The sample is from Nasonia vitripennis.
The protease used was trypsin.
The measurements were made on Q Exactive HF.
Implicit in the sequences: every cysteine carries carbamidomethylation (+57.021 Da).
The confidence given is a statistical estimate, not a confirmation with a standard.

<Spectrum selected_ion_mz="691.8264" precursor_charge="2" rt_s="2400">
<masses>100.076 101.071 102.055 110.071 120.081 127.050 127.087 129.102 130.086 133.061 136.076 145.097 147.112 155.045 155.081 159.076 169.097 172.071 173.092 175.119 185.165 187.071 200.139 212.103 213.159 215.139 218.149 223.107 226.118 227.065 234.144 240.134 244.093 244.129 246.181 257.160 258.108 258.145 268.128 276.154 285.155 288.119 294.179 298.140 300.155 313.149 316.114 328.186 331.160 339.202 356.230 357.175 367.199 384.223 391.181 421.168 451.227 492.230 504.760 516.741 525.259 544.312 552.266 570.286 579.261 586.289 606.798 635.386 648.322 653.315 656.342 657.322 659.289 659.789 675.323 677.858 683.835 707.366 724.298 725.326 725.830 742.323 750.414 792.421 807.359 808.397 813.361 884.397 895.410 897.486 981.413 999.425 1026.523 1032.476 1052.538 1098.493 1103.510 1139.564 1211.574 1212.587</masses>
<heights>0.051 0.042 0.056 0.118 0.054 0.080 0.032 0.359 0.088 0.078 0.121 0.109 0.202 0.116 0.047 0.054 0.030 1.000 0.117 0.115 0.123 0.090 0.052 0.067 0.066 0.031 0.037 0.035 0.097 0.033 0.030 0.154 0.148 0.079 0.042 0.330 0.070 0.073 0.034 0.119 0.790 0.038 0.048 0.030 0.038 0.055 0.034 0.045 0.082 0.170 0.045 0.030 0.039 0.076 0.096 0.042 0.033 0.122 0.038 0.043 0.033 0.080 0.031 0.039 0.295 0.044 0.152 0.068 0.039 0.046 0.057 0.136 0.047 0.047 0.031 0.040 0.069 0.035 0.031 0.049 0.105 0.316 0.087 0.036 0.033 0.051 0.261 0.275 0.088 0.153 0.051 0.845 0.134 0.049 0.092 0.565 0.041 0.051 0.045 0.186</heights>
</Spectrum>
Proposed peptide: GNIVDAAYSTDEK - high, 99%
Modified residues: none; Calculated monoisotopic mass: 1381.6361 Da; Precursor error: +1.5 ppm; Intensity explained: 61%; Cleavages seen: 11 of 12; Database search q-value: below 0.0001; From protein: Strictosidine synthase conserved region domain-containing protein (100118395, A0A7M7G615); Residues: 361-373; Organism: Nasonia vitripennis; Stretches of unproven order: G1-N2
Assignments:
ion	m/z
b2	172.071
y9	999.425
b3	285.155
y10	1098.493
y1-H2O	129.102
a3	257.160
y6	742.323
y5	579.261
y8	884.397
y7	813.361
y1	147.112
internal IV-CO	185.165
y4	492.230
immonium Y	136.076
y2	276.154
b2-NH3	155.045
y3	391.181
internal DA	187.071
y1-NH3	130.086
b4	384.223
y2-H2O	258.145
internal DAA	258.108
internal IV	213.159
immonium E	102.055
internal DA-CO	159.076
y9-H2O	981.413
internal IVD	328.186
a4	356.230
y11	1211.574
internal DAAY	421.168
b6	570.286
b4-NH3	367.199
b3-NH3	268.128
internal VDAA	357.175